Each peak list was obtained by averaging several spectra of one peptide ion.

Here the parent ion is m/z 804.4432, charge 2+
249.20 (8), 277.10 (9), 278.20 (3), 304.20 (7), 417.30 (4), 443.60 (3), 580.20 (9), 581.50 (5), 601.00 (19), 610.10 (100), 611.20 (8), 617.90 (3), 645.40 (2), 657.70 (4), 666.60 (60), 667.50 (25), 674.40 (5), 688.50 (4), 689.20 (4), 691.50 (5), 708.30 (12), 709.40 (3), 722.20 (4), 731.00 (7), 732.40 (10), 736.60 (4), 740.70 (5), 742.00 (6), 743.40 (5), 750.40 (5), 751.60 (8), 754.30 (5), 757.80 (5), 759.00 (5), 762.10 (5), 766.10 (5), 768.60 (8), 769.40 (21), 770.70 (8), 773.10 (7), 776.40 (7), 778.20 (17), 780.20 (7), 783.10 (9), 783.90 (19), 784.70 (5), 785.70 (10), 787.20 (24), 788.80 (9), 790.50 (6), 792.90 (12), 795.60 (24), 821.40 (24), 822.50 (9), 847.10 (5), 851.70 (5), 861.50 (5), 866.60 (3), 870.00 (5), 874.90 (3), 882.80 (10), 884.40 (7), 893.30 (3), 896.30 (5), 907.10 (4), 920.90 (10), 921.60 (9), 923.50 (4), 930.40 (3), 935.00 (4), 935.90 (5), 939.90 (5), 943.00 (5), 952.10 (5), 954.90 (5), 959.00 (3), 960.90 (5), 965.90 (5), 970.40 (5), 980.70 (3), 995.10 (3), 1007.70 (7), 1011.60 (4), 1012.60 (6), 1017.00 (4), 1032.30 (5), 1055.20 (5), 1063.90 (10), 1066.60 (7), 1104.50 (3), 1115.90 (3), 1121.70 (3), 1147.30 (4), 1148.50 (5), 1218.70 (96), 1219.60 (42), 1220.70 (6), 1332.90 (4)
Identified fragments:
249.20 → a2
277.10 → b2
304.20 → y2
417.30 → y3
580.20 → y4
601.00 → y10-H2O++ or b5
610.10 → y10++
666.60 → y11++
708.30 → y5
709.40 → y5 isotope
769.40 → b7-H2O
787.20 → b7
795.60 → parent-H2O++
821.40 → y6
822.50 → y6 isotope
1104.50 → y9-NH3
1218.70 → y10
1219.60 → y10 isotope
Putative peptide: YLLPNSVIQYIER (almost certain, 99%)
Molecular formula: C75H118N18O21
Theoretical neutral mass: 1606.8719 Da
Bond coverage: 7 of 12
Source protein: Nicotinamide/nicotinic acid mononucleotide adenylyltransferase (SPAC806.06c, Q9UT53)
Location: 332-344
Species: Schizosaccharomyces pombe

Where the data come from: This sample is of Schizosaccharomyces pombe origin. Peptides were fragmented with CID. Low-resolution MS/MS; allow 0.5 m/z on fragment masses.